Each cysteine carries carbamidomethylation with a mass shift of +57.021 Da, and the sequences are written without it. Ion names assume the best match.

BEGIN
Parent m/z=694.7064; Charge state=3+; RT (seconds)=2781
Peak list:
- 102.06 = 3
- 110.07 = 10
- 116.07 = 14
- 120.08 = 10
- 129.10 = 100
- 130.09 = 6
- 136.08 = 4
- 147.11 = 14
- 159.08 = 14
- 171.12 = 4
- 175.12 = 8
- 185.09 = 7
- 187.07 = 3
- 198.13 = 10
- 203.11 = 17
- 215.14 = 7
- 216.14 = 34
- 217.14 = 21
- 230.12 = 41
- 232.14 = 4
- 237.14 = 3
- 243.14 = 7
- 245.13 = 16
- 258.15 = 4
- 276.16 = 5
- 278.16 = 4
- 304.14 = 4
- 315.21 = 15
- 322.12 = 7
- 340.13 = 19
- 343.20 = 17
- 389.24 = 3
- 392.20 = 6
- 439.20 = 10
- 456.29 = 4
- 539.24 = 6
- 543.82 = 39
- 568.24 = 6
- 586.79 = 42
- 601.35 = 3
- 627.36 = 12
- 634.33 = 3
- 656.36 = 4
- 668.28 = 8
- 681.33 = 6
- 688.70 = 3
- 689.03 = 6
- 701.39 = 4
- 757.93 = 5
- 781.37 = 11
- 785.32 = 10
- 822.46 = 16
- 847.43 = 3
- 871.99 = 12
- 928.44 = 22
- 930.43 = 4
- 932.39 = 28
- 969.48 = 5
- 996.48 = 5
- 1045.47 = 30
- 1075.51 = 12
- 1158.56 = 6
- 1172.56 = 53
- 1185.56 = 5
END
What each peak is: 147.11 (y1); 276.16 (y2); 389.24 (y3); 543.82 (y9^2); 701.39 (y12^2); 757.93 (y13^2); 822.46 (y14^2); 871.99 (y15^2); 656.36 (y17^3); 340.13 (b3); 439.20 (b4); 568.24 (b5); 681.33 (b6); 996.48 (b9); 847.43 (b15^2); 129.10 (y1-H2O); 130.09 (y1-NH3); 258.15 (y2-H2O); 322.12 (b3-H2O); 688.70 (prec-H2O^3); 689.03 (prec-NH3^3); 102.06 (imm. E); 110.07 (imm. H)
Top hit: DSHVEIVTDTRPLTELEK - probable, 90%
PTMs: none; Monoisotopic mass: 2081.0641 Da; Precursor error: +16.0 ppm; Intensity explained: 35%; Bonds covered: 9 of 17; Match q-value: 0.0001; Protein match: beta-N-acetylhexosaminidase (CNY62_00435, A0A1D2LK72); Residues whose order the peaks leave open: S2-H3, V7-D9, T10-E15

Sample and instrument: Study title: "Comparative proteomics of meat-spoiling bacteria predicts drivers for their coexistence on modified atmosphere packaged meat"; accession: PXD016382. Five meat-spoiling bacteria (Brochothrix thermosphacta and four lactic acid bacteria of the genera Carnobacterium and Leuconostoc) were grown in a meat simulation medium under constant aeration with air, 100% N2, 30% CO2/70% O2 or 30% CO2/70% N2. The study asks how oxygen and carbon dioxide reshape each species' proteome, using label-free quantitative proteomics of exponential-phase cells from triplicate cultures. The sample: material: bacterial cells; medium: meat simulation medium; time: exponential growth phase. Peptides were produced with trypsin as the protease. Spectra were acquired by HCD fragmentation; the instrument was Q Exactive HF-X.